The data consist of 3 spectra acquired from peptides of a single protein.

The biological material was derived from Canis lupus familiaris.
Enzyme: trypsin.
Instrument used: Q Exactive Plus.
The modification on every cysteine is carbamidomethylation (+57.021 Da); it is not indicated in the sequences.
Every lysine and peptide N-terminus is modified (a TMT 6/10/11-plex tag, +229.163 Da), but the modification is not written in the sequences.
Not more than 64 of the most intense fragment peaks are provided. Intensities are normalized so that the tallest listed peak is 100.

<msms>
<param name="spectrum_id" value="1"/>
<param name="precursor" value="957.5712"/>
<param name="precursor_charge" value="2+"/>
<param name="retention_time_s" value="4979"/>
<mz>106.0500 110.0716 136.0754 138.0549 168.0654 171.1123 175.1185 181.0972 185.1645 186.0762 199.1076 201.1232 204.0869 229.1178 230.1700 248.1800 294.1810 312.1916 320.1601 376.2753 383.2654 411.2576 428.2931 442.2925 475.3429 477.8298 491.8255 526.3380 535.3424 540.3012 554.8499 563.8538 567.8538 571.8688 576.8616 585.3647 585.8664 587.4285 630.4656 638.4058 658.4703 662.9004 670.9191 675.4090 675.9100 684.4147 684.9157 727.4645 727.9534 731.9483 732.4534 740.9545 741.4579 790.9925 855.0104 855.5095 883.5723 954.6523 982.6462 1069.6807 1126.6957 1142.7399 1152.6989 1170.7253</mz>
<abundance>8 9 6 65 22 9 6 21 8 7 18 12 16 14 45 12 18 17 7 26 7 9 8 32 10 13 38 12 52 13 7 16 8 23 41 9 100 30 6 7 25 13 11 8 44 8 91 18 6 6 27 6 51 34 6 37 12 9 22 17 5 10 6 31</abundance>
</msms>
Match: KAPQVSTPTLVEVS (near certain)
Identified fragments:
y1: 106.0500
b1: 587.4285
b2: 658.4703
b4: 883.5723
b5: 982.6462
b6: 1069.6807
b7: 1170.7253
b7++: 585.8664
b9++: 684.9157
b10++: 741.4579
b11++: 790.9925
b12++: 855.5095
b7-H2O++: 576.8616
b9-H2O++: 675.9100
b10-H2O++: 732.4534
a2: 630.4656
a5: 954.6523
internal TP-CO: 171.1123
internal TP-H2O: 181.0972
internal TP: 199.1076
internal VE-CO: 201.1232
internal VE: 229.1178
internal PTL-H2O: 294.1810
internal PTL: 312.1916
internal PTLV: 411.2576
internal PTLVE: 540.3012
whole tag: 230.1700

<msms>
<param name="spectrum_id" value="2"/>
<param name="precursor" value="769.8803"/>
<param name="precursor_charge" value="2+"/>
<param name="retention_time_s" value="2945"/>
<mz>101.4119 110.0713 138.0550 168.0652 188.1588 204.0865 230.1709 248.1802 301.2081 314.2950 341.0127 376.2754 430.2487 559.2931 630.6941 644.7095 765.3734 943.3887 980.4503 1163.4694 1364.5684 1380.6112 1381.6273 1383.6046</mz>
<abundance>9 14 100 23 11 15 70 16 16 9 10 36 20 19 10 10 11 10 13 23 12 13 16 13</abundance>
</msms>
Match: AEESGANCDK (near certain)
Identified fragments:
y1: 376.2754
y4: 765.3734
y7: 980.4503
b1: 301.2081
b2: 430.2487
b3: 559.2931
b9: 1163.4694
whole tag: 230.1709

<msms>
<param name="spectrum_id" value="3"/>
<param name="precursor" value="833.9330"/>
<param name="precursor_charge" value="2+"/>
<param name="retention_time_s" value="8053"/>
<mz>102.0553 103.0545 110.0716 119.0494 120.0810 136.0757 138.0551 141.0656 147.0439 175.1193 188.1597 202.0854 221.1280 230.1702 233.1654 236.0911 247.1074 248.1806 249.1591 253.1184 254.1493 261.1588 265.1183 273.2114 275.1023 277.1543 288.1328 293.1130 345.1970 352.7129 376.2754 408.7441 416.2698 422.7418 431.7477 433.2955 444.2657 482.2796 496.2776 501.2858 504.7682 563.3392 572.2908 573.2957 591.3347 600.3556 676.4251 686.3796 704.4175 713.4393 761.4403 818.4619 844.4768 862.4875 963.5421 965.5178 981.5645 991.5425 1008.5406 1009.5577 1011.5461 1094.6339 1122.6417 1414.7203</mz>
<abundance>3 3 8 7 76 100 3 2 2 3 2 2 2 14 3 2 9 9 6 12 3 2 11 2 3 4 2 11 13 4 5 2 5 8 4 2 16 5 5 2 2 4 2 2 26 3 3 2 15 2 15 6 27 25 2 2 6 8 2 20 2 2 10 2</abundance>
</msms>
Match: DVFLGTFLYEYA (near certain)
Identified fragments:
y2: 253.1184
b1: 345.1970
b2: 444.2657
b3: 591.3347
b4: 704.4175
b5: 761.4403
b6: 862.4875
b7: 1009.5577
b8: 1122.6417
b6-H2O: 844.4768
b7-H2O: 991.5425
a2: 416.2698
a3: 563.3392
a4: 676.4251
a7: 981.5645
internal FL-CO: 233.1654
internal LY-CO: 249.1591
internal FL: 261.1588
internal YE-CO: 265.1183
internal YE-H2O: 275.1023
internal LY: 277.1543
internal YE: 293.1130
Imm-E: 102.0553
Imm-F: 120.0810
Imm-Y: 136.0757
whole tag: 230.1702

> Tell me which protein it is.
Albumin (ALB, P49822).

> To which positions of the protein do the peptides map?
AEESGANCDK (79-88), DVFLGTFLYEYA (348-359), KAPQVSTPTLVEVS (438-451).

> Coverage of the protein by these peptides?
A total of 36 of 608 residues (6%).